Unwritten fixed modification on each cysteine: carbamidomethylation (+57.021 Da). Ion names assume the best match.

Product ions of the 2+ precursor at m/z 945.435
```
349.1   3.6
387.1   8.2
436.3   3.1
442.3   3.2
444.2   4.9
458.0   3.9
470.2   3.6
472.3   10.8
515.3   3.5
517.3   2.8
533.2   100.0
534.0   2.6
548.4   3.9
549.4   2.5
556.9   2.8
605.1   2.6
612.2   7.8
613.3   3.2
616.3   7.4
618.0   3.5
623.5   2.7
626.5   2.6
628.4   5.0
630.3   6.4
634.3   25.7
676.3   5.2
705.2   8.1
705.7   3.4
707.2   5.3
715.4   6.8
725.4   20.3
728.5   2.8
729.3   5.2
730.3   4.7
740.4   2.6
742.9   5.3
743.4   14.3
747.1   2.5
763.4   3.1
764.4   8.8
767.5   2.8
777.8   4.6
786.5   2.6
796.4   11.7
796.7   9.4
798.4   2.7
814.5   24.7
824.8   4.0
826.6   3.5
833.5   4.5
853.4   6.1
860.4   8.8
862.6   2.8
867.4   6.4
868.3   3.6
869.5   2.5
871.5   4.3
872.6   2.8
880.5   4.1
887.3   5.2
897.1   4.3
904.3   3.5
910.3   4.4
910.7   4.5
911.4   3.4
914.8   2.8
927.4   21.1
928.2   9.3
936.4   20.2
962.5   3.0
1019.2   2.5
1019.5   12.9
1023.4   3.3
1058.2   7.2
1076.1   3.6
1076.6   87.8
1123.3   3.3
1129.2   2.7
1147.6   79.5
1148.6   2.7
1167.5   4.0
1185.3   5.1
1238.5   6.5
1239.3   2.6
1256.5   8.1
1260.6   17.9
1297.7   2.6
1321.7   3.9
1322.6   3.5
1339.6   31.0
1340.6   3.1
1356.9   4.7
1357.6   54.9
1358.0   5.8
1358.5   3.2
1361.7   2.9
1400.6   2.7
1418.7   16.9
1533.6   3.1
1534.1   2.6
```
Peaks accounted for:
  436.3 y4
  444.2 a5
  472.3 b5
  515.3 y5-H2O
  533.2 y5
  612.2 b7-H2O
  630.3 b7
  634.3 y6
  705.2 y7
  715.4 a8
  725.4 b8-H2O
  743.4 b8
  796.4 b9-H2O
  814.5 b9
  833.5 y8
  853.4 b10-H2O
  860.4 y18²⁺
  871.5 b10
  872.6 b10+i
  936.4 precursor-H2O²⁺
  962.5 y9
  1019.5 y10
  1076.6 y11
  1147.6 y12
  1148.6 y12+i
  1167.5 b13-H2O
  1256.5 b14
  1260.6 y13
  1339.6 b15-H2O
  1357.6 b15
  1361.7 y14
  1418.7 y15
  1533.6 y16
Peptide matches:
* GIADDGTIAGGEQATPSSDK: 99%
PTMs: none
Chemical formula: C76H124N22O34
Calculated mass: 1888.8650 Da
Share of listed intensity explained: 68%
From protein: G protein-coupled receptor kinase (AB1Y20_007147, A0AB34IWA1)
Location: 294-313
Taxon: Prymnesium parvum
Observed mass: 1888.855 Da
Residues whose order the peaks leave open: G1-I2, A3-D4, S17-K20

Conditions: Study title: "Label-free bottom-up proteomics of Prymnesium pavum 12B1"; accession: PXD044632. The origin of the sample is Prymnesium parvum. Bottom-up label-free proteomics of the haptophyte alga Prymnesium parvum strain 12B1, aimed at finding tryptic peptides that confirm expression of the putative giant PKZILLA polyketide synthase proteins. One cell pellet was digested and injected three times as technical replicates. enzyme=trypsin. Instrument = Orbitrap Fusion; fragmentation = CID. Fragment tolerance: 0.5 m/z.